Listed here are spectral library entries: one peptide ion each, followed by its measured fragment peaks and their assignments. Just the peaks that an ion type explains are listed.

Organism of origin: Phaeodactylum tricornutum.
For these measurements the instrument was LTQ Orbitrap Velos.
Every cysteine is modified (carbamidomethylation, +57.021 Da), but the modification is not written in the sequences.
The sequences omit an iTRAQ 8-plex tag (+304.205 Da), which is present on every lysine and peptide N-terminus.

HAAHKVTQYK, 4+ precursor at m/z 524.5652
mz:942.553 int:0.21 "y5"
mz:843.484 int:0.49 "y4"
mz:827.498 int:0.04 "y9++"
mz:822.970 int:0.05 "b9++"
mz:791.985 int:0.08 "y8++"
mz:756.455 int:0.13 "y7++"
mz:742.437 int:0.18 "y3"
mz:741.440 int:0.10 "b8++"
mz:725.411 int:0.11 "y3-NH3"
mz:724.431 int:0.05 "y3-H2O"
mz:687.927 int:0.19 "y6++"
mz:626.888 int:0.09 "b6++"
mz:614.377 int:0.53 "y2"
mz:584.341 int:0.47 "b3"
mz:577.351 int:0.13 "b5++"
mz:551.996 int:0.07 "y9+++"
mz:520.808 int:0.08 "parent-NH3++++ 2nd isotope"
mz:520.561 int:0.14 "parent-NH3++++ isotope"
mz:520.314 int:0.19 "parent-NH3++++"
mz:520.065 int:0.08 "parent-H2O++++"
mz:513.304 int:0.21 "b2"
mz:504.641 int:0.08 "y7+++"
mz:494.628 int:0.27 "b8+++"
mz:451.941 int:0.19 "b7+++"
mz:451.312 int:0.46 "y1"
mz:442.266 int:0.27 "b1"
mz:418.259 int:0.54 "b6+++"
mz:414.270 int:0.08 "a1"
mz:385.236 int:1.00 "b5+++"
mz:361.204 int:0.44 "b4++"
mz:305.205 int:0.30 "intact tag"
mz:292.674 int:0.14 "b3++"
mz:257.155 int:0.20 "b2++"
mz:230.114 int:0.05 "internal TQ"
mz:221.636 int:0.27 "b1++"
mz:209.103 int:0.05 "internal AH"
mz:136.076 int:0.07 "Imm-Y"
mz:110.071 int:0.44 "Imm-H"
Confidence: 99%

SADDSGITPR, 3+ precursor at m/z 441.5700
mz:860.403 int:0.17 "y8"
mz:837.377 int:0.47 "b6"
mz:745.375 int:0.28 "y7"
mz:693.327 int:0.50 "b4"
mz:630.359 int:0.30 "y6"
mz:578.302 int:0.51 "b3"
mz:543.323 int:0.94 "y5"
mz:486.302 int:0.52 "y4"
mz:463.281 int:0.20 "b2"
mz:392.242 int:0.23 "b1"
mz:373.218 int:1.00 "y3"
mz:272.171 int:0.20 "y2"
mz:175.118 int:0.25 "y1"
Confidence: 90%

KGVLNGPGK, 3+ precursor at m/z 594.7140
mz:1045.631 int:0.18 "y8"
mz:889.540 int:0.30 "y6"
mz:776.453 int:0.37 "y5"
mz:662.413 int:0.46 "y4"
mz:605.389 int:0.46 "y3"
mz:589.041 int:1.00 "parent-NH3+++"
mz:588.709 int:0.50 "parent-H2O+++"
mz:580.377 int:0.17 "b6-H2O++"
mz:560.866 int:0.62 "b5++"
mz:508.338 int:0.23 "y2"
mz:503.844 int:0.43 "b4++"
mz:451.315 int:0.88 "y1"
mz:447.303 int:0.95 "b3++"
mz:433.307 int:0.49 "y1-H2O"
mz:397.770 int:0.32 "b2++"
mz:369.261 int:0.43 "b1++"
mz:305.215 int:0.33 "intact tag"
mz:303.200 int:0.33 "y3++"
Confidence: 99%

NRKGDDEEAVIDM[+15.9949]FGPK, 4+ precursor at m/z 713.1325
mz:1049.538 int:0.25 "b13++"
mz:1014.527 int:0.07 "y6"
mz:976.019 int:0.49 "b12++"
mz:919.006 int:0.16 "b11++ isotope"
mz:918.504 int:0.10 "b11++"
mz:861.962 int:0.69 "b10++"
mz:812.428 int:0.64 "b9++"
mz:776.909 int:0.20 "b8++"
mz:752.458 int:0.29 "y4"
mz:700.026 int:0.32 "b13+++"
mz:697.385 int:0.14 "parent-CH4SO++++ isotope"
mz:697.135 int:0.20 "parent-CH4SO++++"
mz:651.014 int:1.00 "b12+++"
mz:647.865 int:0.23 "b6++"
mz:605.390 int:0.58 "y3"
mz:590.353 int:0.14 "b5++"
mz:574.977 int:0.30 "b10+++"
mz:548.367 int:0.79 "y2"
mz:541.954 int:0.33 "b9+++"
mz:518.273 int:0.11 "b8+++"
mz:451.316 int:0.49 "y1"
mz:274.687 int:0.35 "y2++"
mz:263.070 int:0.10 "internal DM[+15.9949]"
Confidence: 99%

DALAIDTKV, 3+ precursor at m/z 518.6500
mz:950.584 int:0.04 "y6"
mz:903.497 int:0.10 "b6"
mz:879.535 int:0.07 "y5"
mz:788.473 int:0.11 "b5"
mz:766.454 int:0.26 "y4"
mz:748.449 int:0.09 "y4-H2O"
mz:718.919 int:0.06 "b8++"
mz:675.392 int:1.00 "b4"
mz:651.429 int:0.12 "y3"
mz:649.378 int:0.05 "internal DTK"
mz:631.366 int:0.13 "internal DTK-H2O"
mz:604.356 int:0.42 "b3"
mz:550.386 int:0.14 "y2"
mz:491.272 int:0.21 "b2"
mz:431.264 int:0.05 "y5-H2O++"
mz:420.237 int:0.04 "b1"
mz:305.208 int:0.11 "intact tag"
mz:300.156 int:0.05 "internal AID"
mz:275.696 int:0.04 "y2++"
mz:229.117 int:0.06 "internal ID"
Confidence: 99%